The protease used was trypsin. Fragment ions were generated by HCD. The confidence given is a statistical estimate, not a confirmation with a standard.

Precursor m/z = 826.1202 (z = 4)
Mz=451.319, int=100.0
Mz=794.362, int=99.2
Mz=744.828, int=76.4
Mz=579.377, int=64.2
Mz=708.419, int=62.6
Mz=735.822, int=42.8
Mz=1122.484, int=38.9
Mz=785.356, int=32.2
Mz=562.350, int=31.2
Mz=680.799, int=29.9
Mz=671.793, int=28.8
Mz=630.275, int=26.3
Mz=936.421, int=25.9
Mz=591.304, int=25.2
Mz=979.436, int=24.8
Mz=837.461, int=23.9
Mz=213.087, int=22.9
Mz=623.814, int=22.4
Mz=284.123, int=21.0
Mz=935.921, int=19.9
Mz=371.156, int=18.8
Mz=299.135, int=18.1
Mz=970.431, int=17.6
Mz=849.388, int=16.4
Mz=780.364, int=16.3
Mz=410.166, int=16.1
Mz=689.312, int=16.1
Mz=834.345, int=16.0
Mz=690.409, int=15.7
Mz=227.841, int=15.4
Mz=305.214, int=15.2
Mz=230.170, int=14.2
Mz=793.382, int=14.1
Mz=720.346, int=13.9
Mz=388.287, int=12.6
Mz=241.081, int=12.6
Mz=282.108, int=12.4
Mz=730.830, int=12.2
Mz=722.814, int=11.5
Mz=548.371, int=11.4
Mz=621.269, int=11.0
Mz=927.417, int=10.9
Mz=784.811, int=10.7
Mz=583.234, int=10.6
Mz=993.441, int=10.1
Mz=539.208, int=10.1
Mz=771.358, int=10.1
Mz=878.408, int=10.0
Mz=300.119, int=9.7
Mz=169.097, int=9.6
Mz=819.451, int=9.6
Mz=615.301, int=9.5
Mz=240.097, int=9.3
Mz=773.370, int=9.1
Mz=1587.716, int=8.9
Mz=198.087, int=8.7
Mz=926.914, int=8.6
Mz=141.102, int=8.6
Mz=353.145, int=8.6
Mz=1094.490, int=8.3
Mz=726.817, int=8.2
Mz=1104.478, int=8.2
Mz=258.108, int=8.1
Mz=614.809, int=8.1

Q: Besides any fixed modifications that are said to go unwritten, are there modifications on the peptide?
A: Yes: a TMTpro tag on the N-terminus, phosphorylation on S20 and a TMTpro tag on K25.

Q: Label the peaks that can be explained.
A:
141.102  internal PA-CO
169.097  internal PA
213.087  internal PD
240.097  internal QE-H2O
258.108  internal QE
282.108  internal DSP-H2O
284.123  internal PAD
300.119  internal DSP
305.214  whole tag
371.156  internal PADS
451.319  y1
562.350  y2-NH3
579.377  y2
583.234  internal PADSPD
591.304  b4
621.269  b10-H2O 2+
623.814  y8-H3PO4 2+
630.275  b10 2+
671.793  b11-H2O 2+
680.799  b11 2+
690.409  y3-H2O
708.419  y3
720.346  b5
735.822  b12-H2O 2+
744.828  b12 2+
785.356  b13-H2O 2+
794.362  b13 2+
819.451  y4-H2O
837.461  y4
849.388  b6
878.408  b15 2+
926.914  b16-H2O 2+
927.417  b16-H2O 2+ isotope
935.921  b16 2+
936.421  b7
970.431  b17-H2O 2+
979.436  b17 2+
993.441  b8
1094.490  a9
1104.478  b9-H2O
1122.484  b9
1587.716  b13

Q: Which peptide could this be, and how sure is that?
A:
1) (+304.21)-GGGDEESGEHTQVPADSPDS(+79.97)QEEQK(+304.21), very likely
2) (+304.21)-GGGDEESGEHTQVPADS(+79.97)PDSQEEQK(+304.21), long shot

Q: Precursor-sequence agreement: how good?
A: Referenced to the computed m/z of 826.1211, the error is -1.1 ppm.

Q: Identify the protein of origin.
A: A-kinase anchor protein 12 (AKAP12, Q02952), residues 538 to 562.